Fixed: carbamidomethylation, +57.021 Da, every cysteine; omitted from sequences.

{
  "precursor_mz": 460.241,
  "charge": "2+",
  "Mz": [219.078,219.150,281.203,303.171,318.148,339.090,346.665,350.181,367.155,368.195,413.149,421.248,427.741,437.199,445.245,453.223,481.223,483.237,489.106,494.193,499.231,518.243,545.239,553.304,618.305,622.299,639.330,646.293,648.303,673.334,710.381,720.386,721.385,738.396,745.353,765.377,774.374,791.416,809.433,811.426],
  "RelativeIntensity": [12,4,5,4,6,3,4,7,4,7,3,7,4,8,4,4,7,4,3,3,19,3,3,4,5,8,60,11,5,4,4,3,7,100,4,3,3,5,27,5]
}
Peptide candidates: none found

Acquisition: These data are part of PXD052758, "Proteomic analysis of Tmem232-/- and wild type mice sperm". Taxon: Mus musculus. Recorded for this sample: material: sperm from caudal epididymis; time: 8 weeks old; multiplexed genotypes: Tmem232 knockout and wild type. Proteins were cut into peptides with trypsin. Acquired on timsTOF Pro. The software merged each recognised isotope cluster into one peak at charge 1.